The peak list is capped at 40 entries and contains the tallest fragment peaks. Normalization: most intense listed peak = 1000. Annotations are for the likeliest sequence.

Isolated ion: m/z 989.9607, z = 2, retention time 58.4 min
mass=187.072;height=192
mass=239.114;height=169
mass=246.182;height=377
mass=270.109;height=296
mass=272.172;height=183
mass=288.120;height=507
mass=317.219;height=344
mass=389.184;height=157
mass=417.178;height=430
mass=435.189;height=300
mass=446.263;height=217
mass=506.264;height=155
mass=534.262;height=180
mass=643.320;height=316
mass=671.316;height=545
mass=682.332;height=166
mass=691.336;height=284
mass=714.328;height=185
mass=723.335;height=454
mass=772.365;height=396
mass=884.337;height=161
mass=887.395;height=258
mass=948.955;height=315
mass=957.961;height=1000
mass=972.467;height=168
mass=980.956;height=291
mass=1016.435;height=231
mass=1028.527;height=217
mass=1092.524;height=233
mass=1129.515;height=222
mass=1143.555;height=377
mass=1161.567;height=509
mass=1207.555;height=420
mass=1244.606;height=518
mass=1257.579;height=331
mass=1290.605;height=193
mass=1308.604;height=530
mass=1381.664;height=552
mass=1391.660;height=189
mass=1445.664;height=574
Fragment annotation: 187.072 is b2+, 239.114 is internal HT, 246.182 is y2+, 270.109 is b3-H2O+, 288.120 is b3+, 317.219 is y3+, 389.184 is internal LQM[Oxidation], 417.178 is b4-H2O+, 435.189 is b4+, 446.263 is y4+, 506.264 is a5+, 534.262 is b5+, 643.320 is a6+, 671.316 is b6+, 691.336 is y12-CH4SO++, 714.328 is y12-H2O++, 723.335 is y12++, 772.365 is b7+, 887.395 is b8+, 957.961 is precursor-CH4SO++, 980.956 is precursor-H2O++, 1016.435 is b9+, 1028.527 is y9-CH4SO+, 1092.524 is y9+, 1129.515 is b10+, 1143.555 is y10-CH4SO+, 1207.555 is y10+, 1244.606 is y11-CH4SO+, 1257.579 is b11+, 1308.604 is y11+, 1381.664 is y12-CH4SO+, 1445.664 is y12+
Best match: GETFVHTN[Deamidated]ELQM[Oxidation]EEAVK
Estimated confidence: 99%
PTMs: deamidation on N8 and oxidation on M12; Elemental formula: C84H131N21O32S; Precursor error: +4.0 ppm; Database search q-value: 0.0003; Neutral mass: 1977.907 Da; Order not shown by the fragments: G1-E2, M12-E13, V16-K17

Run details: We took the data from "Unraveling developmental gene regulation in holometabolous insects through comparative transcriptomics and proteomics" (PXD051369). The sample analysed here came from Bombyx mori. Experimental condition: material: whole animal; time: pupa, day 3 post-pupation; stage: pupa. enzyme=trypsin. MS2 spectra: HCD, acquired on Orbitrap Exploris 480.